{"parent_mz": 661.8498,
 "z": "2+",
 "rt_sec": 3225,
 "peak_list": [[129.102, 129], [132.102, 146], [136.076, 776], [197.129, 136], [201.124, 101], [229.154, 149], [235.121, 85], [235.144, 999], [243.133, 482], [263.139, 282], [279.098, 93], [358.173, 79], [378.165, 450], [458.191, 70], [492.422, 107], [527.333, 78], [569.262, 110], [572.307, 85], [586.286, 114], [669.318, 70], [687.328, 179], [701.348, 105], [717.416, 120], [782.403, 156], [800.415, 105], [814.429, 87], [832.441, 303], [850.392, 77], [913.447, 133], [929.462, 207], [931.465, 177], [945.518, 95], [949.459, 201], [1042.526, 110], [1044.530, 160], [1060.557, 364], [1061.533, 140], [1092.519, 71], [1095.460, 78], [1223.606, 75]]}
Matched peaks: 132.102 = y1 +L, 717.416 = y6, 832.441 = y7 +D, 945.518 = y8 +I, 1060.557 = y9 +D, 1223.606 = y10 +Y, 263.139 = b2 +VY, 378.165 = b3 +D, 949.459 = b8, 243.133 = y2-H2O, 814.429 = y7-H2O, 1042.526 = y9-H2O, 931.465 = b8-H2O, 1044.530 = b9-H2O, 235.144 = a2, 279.098 = internal-YD, 358.173 = internal-DNK, 458.191 = internal-DIDN, 136.076 = Y immonium
Peptide: VYDIDNKTIEL (very high)
Mods: none
Formula: C59H95N13O21
Calculated monoisotopic mass: 1321.6765 Da
Cleavages seen: 7 of 10
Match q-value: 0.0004
From protein: Copine-3 (CPNE3, O75131)
Residues: 79-89
Species: Homo sapiens
Observed mass: 1321.685 Da
Residues the ladder does not order: N6-T8, I9-E10

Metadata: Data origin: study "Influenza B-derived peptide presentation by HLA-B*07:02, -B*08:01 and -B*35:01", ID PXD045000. Species sampled: Homo sapiens. The sample: strain: C1R.B*35:01; material: B-lymphoblastoid cells; genotype: transfected with HLA-B*35:01; treatment: uninfected; extract: HLA class I peptides immunopurified with W6/32 antibody; fraction: pool 2. No protease was used to prepare these peptides. The instrument used was Q Exactive.